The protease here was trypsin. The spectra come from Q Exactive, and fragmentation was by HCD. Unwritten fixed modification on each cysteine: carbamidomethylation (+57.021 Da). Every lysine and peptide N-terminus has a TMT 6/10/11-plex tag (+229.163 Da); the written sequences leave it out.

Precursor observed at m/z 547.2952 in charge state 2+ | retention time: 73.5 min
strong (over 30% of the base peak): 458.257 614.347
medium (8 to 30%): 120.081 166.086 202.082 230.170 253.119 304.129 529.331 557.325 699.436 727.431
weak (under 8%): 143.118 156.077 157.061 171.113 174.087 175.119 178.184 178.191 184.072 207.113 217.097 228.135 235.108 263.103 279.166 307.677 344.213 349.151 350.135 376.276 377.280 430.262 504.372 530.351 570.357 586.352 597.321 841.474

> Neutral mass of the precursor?
1092.576 Da; that is (m/z − 1.00728) times 2.

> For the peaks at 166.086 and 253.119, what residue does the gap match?
The observed gap, 87.033, agrees with the residue mass of serine (S), 87.032.

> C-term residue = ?
F, that is, phenylalanine.

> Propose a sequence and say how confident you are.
{"GGNVGINSF": 0.99}

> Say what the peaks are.
120.081 [F immonium] | 143.118 [int(GI-CO)] | 166.086 [y1] | 171.113 [int(GI)] | 174.087 [int(NS-CO)] | 184.072 [int(NS-H2O)] | 202.082 [int(NS)] | 228.135 [int(IN)] | 230.170 [intact tag] | 235.108 [y2-H2O] | 253.119 [y2] | 344.213 [b2] | 349.151 [y3-H2O] | 350.135 [y3-NH3] | 430.262 [a3] | 458.257 [b3] | 529.331 [a4] | 557.325 [b4] | 586.352 [a5] | 597.321 [b5-NH3] | 614.347 [b5] | 699.436 [a6] | 727.431 [b6] | 841.474 [b7]

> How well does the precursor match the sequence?
Taking 547.2956 as the calculated m/z, the error equals -0.7 ppm.